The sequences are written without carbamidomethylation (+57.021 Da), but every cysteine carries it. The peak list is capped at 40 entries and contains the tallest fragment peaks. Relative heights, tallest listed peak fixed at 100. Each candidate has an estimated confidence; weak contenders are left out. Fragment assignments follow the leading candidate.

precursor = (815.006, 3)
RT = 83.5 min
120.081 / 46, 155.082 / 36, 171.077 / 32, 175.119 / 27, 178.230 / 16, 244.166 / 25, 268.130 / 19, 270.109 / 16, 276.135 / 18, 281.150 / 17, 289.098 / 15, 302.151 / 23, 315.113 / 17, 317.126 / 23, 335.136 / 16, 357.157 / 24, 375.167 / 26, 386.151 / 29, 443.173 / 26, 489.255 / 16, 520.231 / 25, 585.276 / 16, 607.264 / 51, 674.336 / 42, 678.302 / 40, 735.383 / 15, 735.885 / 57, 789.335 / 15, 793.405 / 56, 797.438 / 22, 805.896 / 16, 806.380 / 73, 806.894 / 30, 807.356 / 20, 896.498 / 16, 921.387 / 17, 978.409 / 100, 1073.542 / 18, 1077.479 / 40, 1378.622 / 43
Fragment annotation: 175.119: y_1, 520.231: y_4, 607.264: y_5, 678.302: y_6, 921.387: y_8, 978.409: y_9, 1077.479: y_10, 1378.622: y_13, 335.136: b_3, 789.335: y_7-NH3, 317.126: b_3-H2O, 302.151: internal PGF, 315.113: internal CGP, 386.151: internal PCQ, 443.173: internal QCGP, 120.081: imm. F
Suggested sequence: [+43.0058]-GSFQCGPCQPGFVGDQASGCQR [very weak]

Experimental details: Material from Homo sapiens was analysed. Experimental condition: material: annulus fibrosus; clinical group: adolescent idiopathic scoliosis (young, non-degenerated); treatment: ex vivo explant culture with heavy arginine and lysine in hypoxia (1% oxygen); time: 7 days; medium: arginine- and lysine-free alpha-MEM with 10% dialysed FBS, Arg6 and Lys4. Peptides were produced with trypsin as the protease. How were the spectra acquired? On Orbitrap Fusion Lumos, using HCD.